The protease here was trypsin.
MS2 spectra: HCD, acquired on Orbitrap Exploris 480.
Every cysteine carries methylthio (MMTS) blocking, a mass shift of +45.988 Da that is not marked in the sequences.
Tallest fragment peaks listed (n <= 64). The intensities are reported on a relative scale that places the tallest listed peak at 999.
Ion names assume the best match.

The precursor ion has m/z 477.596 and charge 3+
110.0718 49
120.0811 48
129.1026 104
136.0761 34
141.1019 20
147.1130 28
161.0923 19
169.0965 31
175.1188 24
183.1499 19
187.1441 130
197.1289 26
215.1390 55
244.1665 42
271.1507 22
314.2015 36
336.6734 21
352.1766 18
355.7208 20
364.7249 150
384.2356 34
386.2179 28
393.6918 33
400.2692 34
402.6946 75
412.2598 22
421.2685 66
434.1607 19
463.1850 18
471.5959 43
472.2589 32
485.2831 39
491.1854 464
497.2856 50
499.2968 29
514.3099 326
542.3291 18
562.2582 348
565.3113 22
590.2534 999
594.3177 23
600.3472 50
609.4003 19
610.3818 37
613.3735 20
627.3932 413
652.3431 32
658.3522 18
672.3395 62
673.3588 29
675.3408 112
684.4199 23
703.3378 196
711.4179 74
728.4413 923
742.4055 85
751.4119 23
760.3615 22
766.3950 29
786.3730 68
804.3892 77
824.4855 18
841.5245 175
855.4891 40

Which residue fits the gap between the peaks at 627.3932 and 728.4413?
Observed 101.0481, residue mass 101.0477, matched to threonine (T).

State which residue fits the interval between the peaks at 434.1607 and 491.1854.
The observed gap, 57.0247, agrees with the residue mass of glycine (G), 57.0215.

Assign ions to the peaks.
y1-H2O = 129.1026; y1 = 147.1130; internal IT-CO = 187.1441; internal IT-H2O = 197.1289; internal IT = 215.1390; y2 = 244.1665; internal NR = 271.1507; y5++ = 314.2015; b7++ = 352.1766; y6-H2O++ = 355.7208; y6++ = 364.7249; internal LNR = 384.2356; b8-H2O++ = 393.6918; y3 = 400.2692; b8++ = 402.6946; y7-H2O++ = 412.2598; y7++ = 421.2685; b4 = 434.1607; p-H2O+++ = 471.5959; internal TLNR = 485.2831; b5 = 491.1854; y4-NH3 = 497.2856; y4 = 514.3099; a6 = 562.2582; b6 = 590.2534; b11++ = 594.3177; y5 = 627.3932; a7 = 675.3408; b7 = 703.3378; y6-NH3 = 711.4179; y6 = 728.4413; b8-H2O = 786.3730; b8 = 804.3892; y7 = 841.5245

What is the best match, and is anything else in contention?
RGCAGVITLNRPK
How sure: 99%
Runners-up: none in contention